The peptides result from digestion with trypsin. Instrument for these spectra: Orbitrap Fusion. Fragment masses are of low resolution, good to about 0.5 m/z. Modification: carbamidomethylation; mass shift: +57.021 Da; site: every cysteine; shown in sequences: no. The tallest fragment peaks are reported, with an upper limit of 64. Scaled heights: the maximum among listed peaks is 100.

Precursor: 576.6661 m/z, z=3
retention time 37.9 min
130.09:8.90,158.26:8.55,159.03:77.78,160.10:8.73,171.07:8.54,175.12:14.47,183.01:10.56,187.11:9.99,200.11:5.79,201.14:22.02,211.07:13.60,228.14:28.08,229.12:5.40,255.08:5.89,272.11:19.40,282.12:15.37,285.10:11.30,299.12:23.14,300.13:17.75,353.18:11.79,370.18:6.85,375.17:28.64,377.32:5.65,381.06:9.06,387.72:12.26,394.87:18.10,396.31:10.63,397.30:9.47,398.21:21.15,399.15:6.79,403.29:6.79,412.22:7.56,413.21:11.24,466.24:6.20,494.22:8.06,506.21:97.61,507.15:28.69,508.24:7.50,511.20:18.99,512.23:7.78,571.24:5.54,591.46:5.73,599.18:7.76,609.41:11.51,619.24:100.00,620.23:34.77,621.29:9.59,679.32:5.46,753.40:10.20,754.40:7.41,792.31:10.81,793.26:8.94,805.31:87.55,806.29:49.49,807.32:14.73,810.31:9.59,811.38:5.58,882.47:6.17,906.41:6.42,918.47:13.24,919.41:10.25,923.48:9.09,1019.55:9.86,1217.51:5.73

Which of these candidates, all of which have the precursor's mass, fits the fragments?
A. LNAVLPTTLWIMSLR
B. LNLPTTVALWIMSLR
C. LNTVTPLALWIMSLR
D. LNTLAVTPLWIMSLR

Best fit: A

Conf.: confident
Peak labels: W immonium = 159.03; y1+ = 175.12; a2+ = 200.11; b2-NH3+ = 211.07; b2+ = 228.14; b3-NH3+ = 282.12; b3+ = 299.12; a4+ = 370.18; y3+ = 375.17; b4+ = 398.21; b4+ isotope = 399.15; y6++ = 403.29; b5-NH3+ = 494.22; y4+ = 506.21; y4+ isotope = 507.15; b5+ = 511.20; b5+ isotope = 512.23; y10++ = 609.41; y5+ = 619.24; y5+ isotope = 620.23; y6+ = 805.31; y6+ isotope = 806.29; b8+ = 810.31; b8+ isotope = 811.38; b9-NH3+ = 906.41; y7+ = 918.47; b9+ = 923.48; y8+ = 1019.55; y10+ = 1217.51